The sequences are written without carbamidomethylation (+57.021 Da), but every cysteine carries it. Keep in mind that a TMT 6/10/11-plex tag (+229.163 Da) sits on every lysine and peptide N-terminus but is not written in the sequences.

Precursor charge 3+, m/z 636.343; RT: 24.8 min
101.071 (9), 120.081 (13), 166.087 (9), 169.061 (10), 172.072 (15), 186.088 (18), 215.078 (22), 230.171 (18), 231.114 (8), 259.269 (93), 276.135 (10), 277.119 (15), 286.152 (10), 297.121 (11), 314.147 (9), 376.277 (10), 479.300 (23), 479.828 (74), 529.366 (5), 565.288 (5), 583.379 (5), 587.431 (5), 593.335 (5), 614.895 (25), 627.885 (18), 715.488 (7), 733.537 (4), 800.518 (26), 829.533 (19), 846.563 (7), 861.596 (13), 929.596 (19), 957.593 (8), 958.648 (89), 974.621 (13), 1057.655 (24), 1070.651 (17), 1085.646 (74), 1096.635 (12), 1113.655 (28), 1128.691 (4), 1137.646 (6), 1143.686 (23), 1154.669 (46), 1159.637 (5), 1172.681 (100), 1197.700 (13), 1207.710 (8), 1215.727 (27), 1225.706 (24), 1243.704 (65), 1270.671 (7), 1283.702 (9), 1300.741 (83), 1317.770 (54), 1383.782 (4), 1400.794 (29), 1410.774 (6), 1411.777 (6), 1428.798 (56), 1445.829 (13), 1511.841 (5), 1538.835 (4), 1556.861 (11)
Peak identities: b6 = 1172.681, b8 = 1300.741, b5 = 1085.646, b9 = 1428.798, b6-H2O = 1154.669, b7-H2O = 1225.706, a5 = 1057.655, b4(2+) = 479.300, b3 = 829.533, a4 = 929.596, tag ion = 230.171, internal GQ = 186.088, y2-NH3 = 277.119, Imm-F = 120.081, b10 = 1556.861, y2-H2O = 276.135, Imm-Q = 101.071, y1 = 166.087, internal GQQ = 314.147, b4 = 957.593, b2 = 715.488, b9-NH3 = 1411.777, b1 = 587.431, b10-H2O = 1538.835
Best candidate: KQNQQSAGQQGQF
Probability: 99%
Elemental formula: C75[13C]8H133N23[15N]2O26; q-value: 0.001; Taxon: Bacillus subtilis; Specificity: one end was not made by the enzyme

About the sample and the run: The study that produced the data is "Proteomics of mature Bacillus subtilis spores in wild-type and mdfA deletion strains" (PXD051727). Taxonomy: Bacillus subtilis PY79. Sample details: strain: PY79; material: mature spores; extract: high pH reversed-phase peptide fraction; fraction: 4. Protease: trypsin. The experiment used Orbitrap Fusion as its mass spectrometer.